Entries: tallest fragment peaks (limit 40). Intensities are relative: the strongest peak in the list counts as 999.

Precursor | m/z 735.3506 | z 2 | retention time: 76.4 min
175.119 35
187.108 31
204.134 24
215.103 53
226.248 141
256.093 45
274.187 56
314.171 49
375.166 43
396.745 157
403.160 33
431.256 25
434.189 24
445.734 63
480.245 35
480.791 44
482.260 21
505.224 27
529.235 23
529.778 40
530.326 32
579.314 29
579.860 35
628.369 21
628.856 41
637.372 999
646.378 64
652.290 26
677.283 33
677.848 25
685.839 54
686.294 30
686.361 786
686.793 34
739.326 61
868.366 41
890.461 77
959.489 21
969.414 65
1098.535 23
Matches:
1. DVVVS[Phospho]PPRVS[Phospho]VR 99%
Modifications: phosphorylation on S5 and phosphorylation on S10
Molecular formula: C57H102N18O23P2
Monoisotopic mass: 1468.6840 Da
Explained intensity: 43%
Backbone bonds with an ion: 6 of 11
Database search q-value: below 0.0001
Order taken from the database: D1-V2, P6-S10
Assigned peaks: y1+ +R (175.119), y2+ +V (274.187), y7+ (890.461), y7++ (445.734), y8++ +S[Phospho] (529.235), b2+ +DV (215.103), b3+ +V (314.171), y7-H3PO4++ (396.745), y8-H3PO4+ (959.489), y8-H3PO4++ (480.245), y9-H3PO4++ (529.778), b5-H3PO4+ (482.260), b6-H3PO4+ (579.314), b10-H3PO4+ (1098.535), a2+ (187.108), prec-H3PO4++ (686.361)

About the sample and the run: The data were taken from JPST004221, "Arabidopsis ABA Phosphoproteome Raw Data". Sample source (organism): Arabidopsis thaliana. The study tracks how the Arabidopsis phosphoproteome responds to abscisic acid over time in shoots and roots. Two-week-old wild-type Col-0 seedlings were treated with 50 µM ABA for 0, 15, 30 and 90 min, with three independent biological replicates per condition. Sample details: strain: Col-0; genotype: wild type; material: root; treatment: abscisic acid (ABA); dose: 50 µM; time: 0 min; extract: phosphopeptide enrichment (HAMMOC). The digest was prepared with trypsin. Mass spectrometer Q Exactive, fragmentation HCD.